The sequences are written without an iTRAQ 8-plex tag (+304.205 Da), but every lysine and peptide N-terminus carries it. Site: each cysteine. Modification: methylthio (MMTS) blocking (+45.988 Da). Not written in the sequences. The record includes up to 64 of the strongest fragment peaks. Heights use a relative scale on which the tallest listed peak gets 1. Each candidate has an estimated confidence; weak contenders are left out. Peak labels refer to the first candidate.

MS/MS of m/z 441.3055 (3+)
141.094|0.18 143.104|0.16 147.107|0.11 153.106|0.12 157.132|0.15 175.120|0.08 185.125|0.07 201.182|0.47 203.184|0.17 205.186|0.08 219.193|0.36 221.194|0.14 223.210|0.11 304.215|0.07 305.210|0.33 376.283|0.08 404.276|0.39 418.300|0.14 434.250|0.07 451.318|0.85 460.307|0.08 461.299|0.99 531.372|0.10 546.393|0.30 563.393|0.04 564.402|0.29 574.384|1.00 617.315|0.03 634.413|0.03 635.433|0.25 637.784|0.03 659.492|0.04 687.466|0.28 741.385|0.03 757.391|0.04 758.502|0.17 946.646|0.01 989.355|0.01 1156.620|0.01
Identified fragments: 451.318 y1 +K; 564.402 y2 +L; 635.433 y3 +A; 404.276 b1 +V; 461.299 b2 +G; 574.384 b3 +L; 687.466 b4 +I; 758.502 b5 +A; 376.283 a1; 546.393 a3; 157.132 internal IA-CO; 185.125 internal IA; 305.210 tag ion
First choice: VGLIALK, very high, 99%
Modifications: only the fixed ones
Monoisotopic mass: 1320.8954 Da
Mass error: -0.6 ppm
Share of listed intensity explained: 66%
Cleavages seen: 6 of 6
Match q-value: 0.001
Protein match: Large ribosomal subunit protein uL3m (MRPL3, P09001)
Protein positions: 97-103
Taxon: Homo sapiens
Neutral mass: 1320.895 Da

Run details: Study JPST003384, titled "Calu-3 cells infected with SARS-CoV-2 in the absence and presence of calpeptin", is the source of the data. Material from Homo sapiens was analysed. Experimental condition: strain: Calu-3; material: cells. The digesting enzyme was trypsin. MS instrument: TripleTOF 5600.